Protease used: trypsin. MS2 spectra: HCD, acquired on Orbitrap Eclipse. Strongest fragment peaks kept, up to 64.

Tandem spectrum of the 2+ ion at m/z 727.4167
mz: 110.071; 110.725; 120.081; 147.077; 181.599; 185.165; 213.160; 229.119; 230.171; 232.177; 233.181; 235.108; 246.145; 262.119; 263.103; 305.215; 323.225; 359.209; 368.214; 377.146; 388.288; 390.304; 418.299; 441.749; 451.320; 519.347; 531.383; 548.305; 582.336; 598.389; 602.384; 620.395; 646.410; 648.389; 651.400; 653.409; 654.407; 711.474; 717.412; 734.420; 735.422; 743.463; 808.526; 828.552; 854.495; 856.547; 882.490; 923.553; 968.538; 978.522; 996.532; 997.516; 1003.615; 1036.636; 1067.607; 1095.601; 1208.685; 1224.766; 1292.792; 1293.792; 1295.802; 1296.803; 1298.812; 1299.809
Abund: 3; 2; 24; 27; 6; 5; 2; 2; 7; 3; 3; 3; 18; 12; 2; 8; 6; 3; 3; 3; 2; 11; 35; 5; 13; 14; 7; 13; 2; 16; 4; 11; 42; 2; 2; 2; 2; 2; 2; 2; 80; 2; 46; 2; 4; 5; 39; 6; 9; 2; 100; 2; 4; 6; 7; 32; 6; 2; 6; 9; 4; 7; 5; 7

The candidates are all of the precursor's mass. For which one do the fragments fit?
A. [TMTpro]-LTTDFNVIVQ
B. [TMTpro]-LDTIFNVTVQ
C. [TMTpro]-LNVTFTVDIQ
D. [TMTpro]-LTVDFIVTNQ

A ([TMTpro]-LTTDFNVIVQ).

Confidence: confident
Marked peaks: [(120.081, "imm(F)"), (147.077, "y1"), (185.165, "internal VI-CO"), (213.160, "internal VI"), (229.119, "y2-NH3"), (235.108, "internal DF-CO"), (246.145, "y2"), (262.119, "internal FN"), (263.103, "internal DF"), (305.215, "cleaved tag"), (377.146, "internal DFN"), (390.304, "a1"), (418.299, "b1"), (519.347, "b2"), (602.384, "b3-H2O"), (620.395, "b3"), (717.412, "b4-H2O"), (735.422, "b4"), (854.495, "a5"), (882.490, "b5"), (968.538, "a6"), (978.522, "b6-H2O"), (996.532, "b6"), (1067.607, "a7"), (1095.601, "b7"), (1208.685, "b8")]